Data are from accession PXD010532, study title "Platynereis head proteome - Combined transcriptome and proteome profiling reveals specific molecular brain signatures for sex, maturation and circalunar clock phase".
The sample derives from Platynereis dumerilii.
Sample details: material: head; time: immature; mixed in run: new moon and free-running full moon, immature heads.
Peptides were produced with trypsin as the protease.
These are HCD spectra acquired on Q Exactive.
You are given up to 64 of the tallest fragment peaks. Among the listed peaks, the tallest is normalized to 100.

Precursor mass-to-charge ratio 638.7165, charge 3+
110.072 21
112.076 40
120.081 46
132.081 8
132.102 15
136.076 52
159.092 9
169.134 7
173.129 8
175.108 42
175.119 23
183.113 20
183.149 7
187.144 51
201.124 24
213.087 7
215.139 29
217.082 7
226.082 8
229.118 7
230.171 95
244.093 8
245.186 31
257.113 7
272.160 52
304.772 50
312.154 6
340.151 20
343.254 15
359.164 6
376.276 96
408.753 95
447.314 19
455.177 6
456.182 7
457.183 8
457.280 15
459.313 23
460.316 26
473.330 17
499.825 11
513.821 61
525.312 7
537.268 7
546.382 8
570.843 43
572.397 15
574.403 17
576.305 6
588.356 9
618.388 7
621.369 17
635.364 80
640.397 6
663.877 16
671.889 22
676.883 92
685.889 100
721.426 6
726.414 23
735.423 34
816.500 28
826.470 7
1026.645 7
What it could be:
* [TMT6plex]-NK[TMT6plex]DPINETVVTLL: 99%
Precursor error: +2.0 ppm | Share of listed intensity explained: 44% | Bond coverage: 9 of 12 | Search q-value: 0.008 | From protein: Myosin (A0A023PPQ5) | Neutral mass: 1913.128 Da
Peak annotations: {"y1": 132.102, "tag ion": 230.171, "y2": 245.186, "b3^2+": 408.753, "b4^2+": 457.280, "b5^2+": 513.821, "b6^2+": 570.843, "b7^2+": 635.364, "b8-H2O^2+": 676.883, "b8^2+": 685.889, "b9-H2O^2+": 726.414, "b9^2+": 735.423, "b3": 816.500, "b11-H2O^2+": 826.470, "b5": 1026.645}